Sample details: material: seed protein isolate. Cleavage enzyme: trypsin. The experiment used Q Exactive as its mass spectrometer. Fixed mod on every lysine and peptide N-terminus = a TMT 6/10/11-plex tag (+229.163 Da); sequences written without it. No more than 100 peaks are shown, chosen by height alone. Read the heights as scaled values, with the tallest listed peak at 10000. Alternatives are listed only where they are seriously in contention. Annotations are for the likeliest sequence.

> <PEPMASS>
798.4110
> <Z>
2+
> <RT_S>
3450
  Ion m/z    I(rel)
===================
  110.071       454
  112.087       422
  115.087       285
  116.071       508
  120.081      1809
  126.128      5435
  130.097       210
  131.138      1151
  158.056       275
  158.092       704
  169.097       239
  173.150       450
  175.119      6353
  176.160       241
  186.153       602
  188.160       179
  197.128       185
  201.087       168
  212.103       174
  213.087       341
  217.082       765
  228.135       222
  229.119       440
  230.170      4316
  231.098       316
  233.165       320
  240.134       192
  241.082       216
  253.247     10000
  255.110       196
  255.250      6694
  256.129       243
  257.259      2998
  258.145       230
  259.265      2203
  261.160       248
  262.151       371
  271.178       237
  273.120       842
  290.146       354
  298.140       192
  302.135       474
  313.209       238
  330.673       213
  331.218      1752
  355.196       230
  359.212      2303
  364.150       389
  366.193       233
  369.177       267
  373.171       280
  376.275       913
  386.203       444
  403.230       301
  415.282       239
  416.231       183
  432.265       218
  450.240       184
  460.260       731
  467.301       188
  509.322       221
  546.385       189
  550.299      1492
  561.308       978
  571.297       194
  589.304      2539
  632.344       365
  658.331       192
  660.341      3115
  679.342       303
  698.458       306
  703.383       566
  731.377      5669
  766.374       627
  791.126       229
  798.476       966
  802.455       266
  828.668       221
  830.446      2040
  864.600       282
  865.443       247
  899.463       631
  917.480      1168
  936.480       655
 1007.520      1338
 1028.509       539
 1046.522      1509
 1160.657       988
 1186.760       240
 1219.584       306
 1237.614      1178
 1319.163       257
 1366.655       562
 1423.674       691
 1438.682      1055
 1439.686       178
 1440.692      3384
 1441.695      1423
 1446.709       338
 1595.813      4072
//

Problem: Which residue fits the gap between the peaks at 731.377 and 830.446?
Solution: Observed 99.069, residue mass 99.068, matched to valine (V).

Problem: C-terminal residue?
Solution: Arginine (R)

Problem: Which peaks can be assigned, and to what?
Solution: y1 +R 175.119 | y2 +D 290.146 | y3 +L 403.230 | y4 +F 550.299 | y5 +E 679.342 | y6 +S 766.374 | y7 +V 865.443 | y8 +A 936.480 | y9 +A 1007.520 | y11 +TE 1237.614 | b1 +E 359.212 | b2 +T 460.260 | b3 +E 589.304 | b4 +A 660.341 | b5 +A 731.377 | b6 +V 830.446 | b7 +S 917.480 | b8 +E 1046.522 | y1-NH3 158.092 | y2-NH3 273.120 | y3-NH3 386.203 | b3-H2O 571.297 | b7-H2O 899.463 | b8-H2O 1028.509 | a1 331.218 | a2 432.265 | a3 561.308 | a4 632.344 | a5 703.383 | a6 802.455 | p 1595.813 | EA internal 201.087 | TE-H2O internal 213.087 | SE internal 217.082 | LD internal 229.119 | TE internal 231.098 | FL-CO internal 233.165 | AVS-H2O internal 240.134 | AVS internal 258.145 | FL internal 261.160 | TEA internal 302.135 | SEF internal 364.150 | TEAA internal 373.171 | imm(R-NH3) 112.087 | imm(F) 120.081 | intact tag 230.170 | reporter 126.128 | reporter 131.138

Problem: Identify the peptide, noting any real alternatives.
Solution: ETEAAVSEFLDR
Probability: 0.99